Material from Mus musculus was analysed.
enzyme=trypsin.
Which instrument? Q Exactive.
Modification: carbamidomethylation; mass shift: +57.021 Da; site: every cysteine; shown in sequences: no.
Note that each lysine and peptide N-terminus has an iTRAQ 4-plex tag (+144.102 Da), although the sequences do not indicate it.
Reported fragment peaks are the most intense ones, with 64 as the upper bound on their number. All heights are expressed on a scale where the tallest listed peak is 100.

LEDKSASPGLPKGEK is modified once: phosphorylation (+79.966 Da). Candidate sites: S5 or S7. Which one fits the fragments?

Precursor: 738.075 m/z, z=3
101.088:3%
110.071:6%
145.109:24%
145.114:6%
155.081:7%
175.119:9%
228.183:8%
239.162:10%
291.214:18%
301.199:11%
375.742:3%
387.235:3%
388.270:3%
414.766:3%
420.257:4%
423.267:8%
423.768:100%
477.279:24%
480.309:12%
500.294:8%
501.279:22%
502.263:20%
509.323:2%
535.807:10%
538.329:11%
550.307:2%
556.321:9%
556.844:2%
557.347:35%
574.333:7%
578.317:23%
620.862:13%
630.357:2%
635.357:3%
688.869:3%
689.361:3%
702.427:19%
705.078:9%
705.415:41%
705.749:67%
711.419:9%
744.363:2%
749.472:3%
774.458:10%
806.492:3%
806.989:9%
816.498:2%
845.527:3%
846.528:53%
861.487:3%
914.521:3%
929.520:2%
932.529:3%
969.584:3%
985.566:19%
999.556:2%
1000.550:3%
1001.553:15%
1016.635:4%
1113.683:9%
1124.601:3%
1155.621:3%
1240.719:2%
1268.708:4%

Site = S7; peptide = LEDKSAS(ph)PGLPKGEK. ion(s): b5 at 861.487 and b6 at 932.529 | fits: S7 | does not fit: S5.

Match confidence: 99%
Annotation: {"423.768": "y5++", "705.749": "precursor-H3PO4+++ M+1", "846.528": "y5", "705.415": "precursor-H3PO4+++", "557.347": "y8++", "145.109": "intact tag", "477.279": "y3", "578.317": "b9-H3PO4++", "501.279": "b7-H3PO4++", "502.263": "b3", "291.214": "y1", "1001.553": "b7-H3PO4", "480.309": "y6++", "774.458": "b4", "1113.683": "y8", "556.321": "internal-PKGE", "806.989": "y12-H3PO4++", "155.081": "internal-PG", "1268.708": "b10-H3PO4", "420.257": "y2", "1016.635": "y7", "914.521": "b6-H2O", "749.472": "y4", "932.529": "b6", "387.235": "b2", "1155.621": "b9-H3PO4", "861.487": "b5", "414.766": "y5-H2O++"}